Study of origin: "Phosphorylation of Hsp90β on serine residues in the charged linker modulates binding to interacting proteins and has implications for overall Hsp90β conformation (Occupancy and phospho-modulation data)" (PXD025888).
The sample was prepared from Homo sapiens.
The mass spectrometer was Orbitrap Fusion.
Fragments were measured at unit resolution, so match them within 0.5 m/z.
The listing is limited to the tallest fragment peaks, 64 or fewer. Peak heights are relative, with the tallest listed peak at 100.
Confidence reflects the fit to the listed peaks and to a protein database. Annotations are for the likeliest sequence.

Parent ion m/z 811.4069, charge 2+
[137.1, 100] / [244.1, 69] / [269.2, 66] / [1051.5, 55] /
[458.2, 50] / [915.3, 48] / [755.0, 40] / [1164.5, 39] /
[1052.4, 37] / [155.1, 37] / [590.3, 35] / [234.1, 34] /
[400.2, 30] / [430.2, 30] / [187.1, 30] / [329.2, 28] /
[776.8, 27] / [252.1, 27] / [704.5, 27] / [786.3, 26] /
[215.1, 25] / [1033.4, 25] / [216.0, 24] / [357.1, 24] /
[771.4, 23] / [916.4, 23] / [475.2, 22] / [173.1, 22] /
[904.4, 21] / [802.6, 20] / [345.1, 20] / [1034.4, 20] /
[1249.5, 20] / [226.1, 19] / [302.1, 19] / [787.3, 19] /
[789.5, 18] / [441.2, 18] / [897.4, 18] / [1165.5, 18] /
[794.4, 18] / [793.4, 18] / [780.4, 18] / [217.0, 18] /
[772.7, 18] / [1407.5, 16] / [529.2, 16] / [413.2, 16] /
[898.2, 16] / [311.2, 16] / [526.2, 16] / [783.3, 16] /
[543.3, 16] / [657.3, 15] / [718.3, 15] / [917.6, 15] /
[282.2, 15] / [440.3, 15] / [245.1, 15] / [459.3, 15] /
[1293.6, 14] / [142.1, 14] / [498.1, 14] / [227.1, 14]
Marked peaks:
137.1: y1-H2O
155.1: y1
187.1: a2
215.1: b2
252.1: y2-NH3
269.2: y2
311.2: b3-H2O
329.2: b3
400.2: y3
430.2: a4
440.3: b4-H2O
441.2: b4-NH3
458.2: b4
459.3: b4 isotope
526.2: y8 2+
529.2: y4
543.3: a5
657.3: y5
704.5: y11 2+
755.0: y12 2+
786.3: y6
802.6: parent-H2O 2+
897.4: y7-H2O
915.3: y7
916.4: y7 isotope
1051.5: y8
1052.4: y8 isotope
1164.5: y9
1165.5: y9 isotope
1293.6: y10
1407.5: y11
Best hit: LTNELK(+8)EEQEMNK(+8) (almost certain)
Molecular formula: C54[13C]12H112N14[15N]4O26S
Backbone bonds with an ion: 12 of 12
Measured neutral mass: 1620.799 Da